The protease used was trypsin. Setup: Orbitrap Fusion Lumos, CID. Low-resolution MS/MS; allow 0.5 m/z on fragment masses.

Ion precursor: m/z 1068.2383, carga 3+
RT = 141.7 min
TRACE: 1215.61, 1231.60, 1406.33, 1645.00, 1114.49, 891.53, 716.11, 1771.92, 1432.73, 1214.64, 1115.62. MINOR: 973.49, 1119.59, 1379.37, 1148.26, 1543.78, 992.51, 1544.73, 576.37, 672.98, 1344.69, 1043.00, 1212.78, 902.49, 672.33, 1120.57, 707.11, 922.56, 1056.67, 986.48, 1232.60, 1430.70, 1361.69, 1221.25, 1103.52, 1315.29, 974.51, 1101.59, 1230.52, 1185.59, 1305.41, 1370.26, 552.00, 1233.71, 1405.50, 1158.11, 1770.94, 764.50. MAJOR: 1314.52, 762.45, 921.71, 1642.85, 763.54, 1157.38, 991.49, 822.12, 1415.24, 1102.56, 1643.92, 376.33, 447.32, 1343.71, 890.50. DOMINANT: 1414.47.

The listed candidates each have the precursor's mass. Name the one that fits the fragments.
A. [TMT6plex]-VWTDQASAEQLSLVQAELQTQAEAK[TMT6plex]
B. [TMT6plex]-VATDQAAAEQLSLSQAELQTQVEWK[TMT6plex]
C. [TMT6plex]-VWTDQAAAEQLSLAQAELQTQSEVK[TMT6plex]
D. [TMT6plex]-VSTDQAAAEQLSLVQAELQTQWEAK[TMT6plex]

D

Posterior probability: 99%
Peak identities:
376.33 → y1+
447.32 → y2+
576.37 → y3+
707.11 → b12-H2O++
716.11 → b12++
762.45 → y4+
822.12 → b14++
890.50 → y5+
891.53 → y5+ 13C
902.49 → b7+
921.71 → b16++
973.49 → b8+
986.48 → b17++
991.49 → y6+
992.51 → y6+ 13C
1101.59 → y7-H2O+
1102.56 → b9+
1103.52 → b9+ 13C
1119.59 → y7+
1120.57 → y7+ 13C
1148.26 → b20-H2O++
1157.38 → b20++
1214.64 → y8-H2O+
1215.61 → y8-NH3+
1221.25 → b21++
1230.52 → b10+
1231.60 → b10+ 13C
1232.60 → y8+
1233.71 → y8+ 13C
1305.41 → b22-H2O++
1314.52 → b22++
1343.71 → b11+ or y22++
1361.69 → y9+
1414.47 → b24++
1430.70 → b12+
1432.73 → y10+
1543.78 → b13+
1544.73 → b13+ 13C
1642.85 → b14+
1643.92 → b14+ 13C
1770.94 → b15+
1771.92 → b15+ 13C